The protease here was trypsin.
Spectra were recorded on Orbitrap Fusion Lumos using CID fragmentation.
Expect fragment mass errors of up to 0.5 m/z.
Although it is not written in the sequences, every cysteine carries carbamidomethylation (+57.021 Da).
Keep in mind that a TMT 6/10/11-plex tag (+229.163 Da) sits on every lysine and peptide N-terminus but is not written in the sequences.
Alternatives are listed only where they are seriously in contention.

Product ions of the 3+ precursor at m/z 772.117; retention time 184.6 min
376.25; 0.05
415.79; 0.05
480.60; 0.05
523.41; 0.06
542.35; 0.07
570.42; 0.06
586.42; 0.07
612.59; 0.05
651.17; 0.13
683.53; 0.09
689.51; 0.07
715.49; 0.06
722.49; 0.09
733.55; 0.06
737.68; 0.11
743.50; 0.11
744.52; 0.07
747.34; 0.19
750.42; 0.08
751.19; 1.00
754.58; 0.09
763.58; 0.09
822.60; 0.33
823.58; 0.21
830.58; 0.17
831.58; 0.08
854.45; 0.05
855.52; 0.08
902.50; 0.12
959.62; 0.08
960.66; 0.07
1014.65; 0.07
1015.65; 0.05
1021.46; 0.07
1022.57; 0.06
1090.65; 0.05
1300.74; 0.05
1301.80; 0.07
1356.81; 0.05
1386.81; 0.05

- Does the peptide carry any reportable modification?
  Yes, it bears oxidation on M5.

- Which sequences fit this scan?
  VIQLM(ox)PSPIMHPLILNPR (99%)

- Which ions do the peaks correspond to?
  * 480.60 = y8^2
* 542.35 = a3
* 570.42 = b3
* 612.59 = y5
* 651.17 = y11^2
* 683.53 = b4
* 747.34 = b11^2
* 822.60 = y7
* 823.58 = y7 M+1
* 830.58 = b5
* 831.58 = b5 M+1
* 959.62 = y8
* 1014.65 = b7
* 1015.65 = b7 M+1
* 1090.65 = y9
* 1300.74 = y11